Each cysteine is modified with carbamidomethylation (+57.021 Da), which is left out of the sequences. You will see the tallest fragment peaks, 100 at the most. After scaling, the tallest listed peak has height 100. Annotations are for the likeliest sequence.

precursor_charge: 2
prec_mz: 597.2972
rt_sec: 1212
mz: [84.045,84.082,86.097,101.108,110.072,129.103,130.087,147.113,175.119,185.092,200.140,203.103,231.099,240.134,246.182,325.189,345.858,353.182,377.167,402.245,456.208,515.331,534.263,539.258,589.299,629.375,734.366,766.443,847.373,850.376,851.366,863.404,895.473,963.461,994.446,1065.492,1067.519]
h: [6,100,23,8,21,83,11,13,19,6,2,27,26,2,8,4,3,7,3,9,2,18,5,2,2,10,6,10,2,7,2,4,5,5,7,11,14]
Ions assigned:
- 84.082: imm(K-NH3)
- 129.103: y1-H2O
- 147.113: y1
- 1065.492: y11
- 130.087: y1-NH3
- 246.182: y2
- 101.108: a1
- 994.446: y10
- 734.366: y8
- 84.045: imm(E-H2O)
- 863.404: y9
- 200.140: b2
- 847.373: b9
Best match: KAMESDGGATVK
ID confidence: probable, 90%
Mods: none | Calculated mass: 1192.5758 Da | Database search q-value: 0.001 | Measured neutral mass: 1192.580 Da | Order taken from the database: S5-A9

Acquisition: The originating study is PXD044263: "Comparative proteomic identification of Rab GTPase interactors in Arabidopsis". The sample was prepared from Arabidopsis thaliana. Sample conditions: strain: Col-0; material: roots; treatment: naphthyl acetic acid; dose: 5 µM; time: 3 days after treatment (17 days growth); medium: 0.3x Murashige and Skoog, 1% sucrose, liquid; extract: anti-GFP co-immunoprecipitation of crosslinked microsomes. The digest was prepared with trypsin. The spectra were recorded on Q Exactive.